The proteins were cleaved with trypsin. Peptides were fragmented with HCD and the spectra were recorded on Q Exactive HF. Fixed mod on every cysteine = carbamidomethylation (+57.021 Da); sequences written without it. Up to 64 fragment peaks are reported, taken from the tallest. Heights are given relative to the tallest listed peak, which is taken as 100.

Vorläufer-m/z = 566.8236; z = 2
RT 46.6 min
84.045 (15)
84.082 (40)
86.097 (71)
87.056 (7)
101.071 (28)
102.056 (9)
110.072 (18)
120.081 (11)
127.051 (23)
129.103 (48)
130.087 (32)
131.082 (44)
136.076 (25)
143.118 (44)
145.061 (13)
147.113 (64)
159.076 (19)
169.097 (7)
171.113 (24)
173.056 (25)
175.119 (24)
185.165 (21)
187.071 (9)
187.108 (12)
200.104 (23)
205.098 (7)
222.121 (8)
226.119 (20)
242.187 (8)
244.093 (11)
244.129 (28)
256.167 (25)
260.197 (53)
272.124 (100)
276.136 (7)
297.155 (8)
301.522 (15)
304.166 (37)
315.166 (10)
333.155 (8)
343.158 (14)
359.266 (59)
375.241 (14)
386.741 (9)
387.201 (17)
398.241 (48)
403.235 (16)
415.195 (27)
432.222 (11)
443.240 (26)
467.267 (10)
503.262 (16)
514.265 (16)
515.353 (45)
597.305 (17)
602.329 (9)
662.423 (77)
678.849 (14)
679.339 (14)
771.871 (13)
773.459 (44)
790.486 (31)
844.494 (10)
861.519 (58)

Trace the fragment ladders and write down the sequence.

In neutral form, the 2+ precursor at m/z 566.8236 has a mass of 1131.633 Da.

y ions read from the C-terminal end; the starting point is water plus a proton (19.018):
y1 147.113: +128.095 = K
y2 260.197: +113.084 = L/I
y3 359.266: +99.069 = V
y 515.353: +156.087 = possibly R, or G + V
y 662.423: +147.070 = F
y 790.486: +128.063 = Q
y 861.519: +71.033 = A
The last y ion falls 271.12 short of MH+, which corresponds to possibly D + R

We read the b series from the N-terminus, starting from a proton (1.007):
b2 173.056: +172.049 = possibly D + G
b3 272.124: +99.068 = V
b4 343.158: +71.034 = A

The steps fix (172.049 Da)VAQF(156.087 Da)VLK, where a mass stands for residues that they leave open. Any L could be I.

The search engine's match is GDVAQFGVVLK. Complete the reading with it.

172.049 Da is GD, whose residues add up to 172.048.
156.087 Da is GV, whose residues add up to 156.090.
Total: 1131.629 Da calculated, 1131.633 Da from the precursor.

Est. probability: 0.99
Peak labels: [(84.045, "immonium Q-NH3"), (84.082, "immonium K-NH3"), (86.097, "immonium L/I"), (101.071, "immonium Q"), (120.081, "immonium F"), (129.103, "y1-H2O"), (130.087, "y1-NH3"), (143.118, "int. VA-CO"), (145.061, "a2"), (147.113, "y1"), (171.113, "int. VA"), (173.056, "b2"), (200.104, "int. AQ"), (205.098, "int. FG"), (242.187, "y2-H2O"), (244.129, "a3"), (256.167, "int. GVV"), (260.197, "y2"), (272.124, "b3"), (276.136, "int. QF"), (304.166, "int. FGV"), (315.166, "a4"), (333.155, "int. QFG"), (343.158, "b4"), (359.266, "y3"), (403.235, "int. FGVV"), (432.222, "int. QFGV"), (515.353, "y5"), (662.423, "y6"), (773.459, "y7-NH3"), (790.486, "y7"), (844.494, "y8-NH3"), (861.519, "y8")]